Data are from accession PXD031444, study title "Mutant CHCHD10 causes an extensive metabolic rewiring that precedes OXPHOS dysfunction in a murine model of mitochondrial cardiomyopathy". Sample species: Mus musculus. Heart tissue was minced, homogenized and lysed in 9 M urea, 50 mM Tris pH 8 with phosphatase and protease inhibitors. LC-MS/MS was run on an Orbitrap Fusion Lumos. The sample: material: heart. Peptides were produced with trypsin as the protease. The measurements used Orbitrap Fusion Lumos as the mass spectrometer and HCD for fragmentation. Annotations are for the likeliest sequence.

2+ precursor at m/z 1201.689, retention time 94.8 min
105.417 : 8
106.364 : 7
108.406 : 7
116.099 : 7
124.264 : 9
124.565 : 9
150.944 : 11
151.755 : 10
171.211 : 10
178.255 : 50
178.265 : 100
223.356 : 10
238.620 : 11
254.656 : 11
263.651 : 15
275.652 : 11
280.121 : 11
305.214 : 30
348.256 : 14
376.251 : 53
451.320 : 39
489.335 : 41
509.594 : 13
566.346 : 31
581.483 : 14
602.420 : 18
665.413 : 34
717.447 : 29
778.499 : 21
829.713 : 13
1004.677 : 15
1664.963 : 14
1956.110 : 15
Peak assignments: {"451.320": "y1 +K[+304.2071]", "566.346": "y2 +D", "665.413": "y3 +V", "778.499": "y4 +I", "1004.677": "y6 +LL", "376.251": "b1 +[+304.2071]-A", "489.335": "b2 +I", "602.420": "b3 +I", "717.447": "b4 +D", "348.256": "a1", "305.214": "whole tag"}
Ranking:
1. [+304.2071]-AIIDNTESYSLLIVDK[+304.2071] [very strong, 99%]
Chemical formula: C96[13C]14H182N20[15N]4O34; Monoisotopic mass: 2401.3601 Da; Cleavages seen: 9 of 15; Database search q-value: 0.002; Protein match: Titin (Ttn, A2ASS6); Location: 31280-31295; Order not shown by the fragments: N5-S10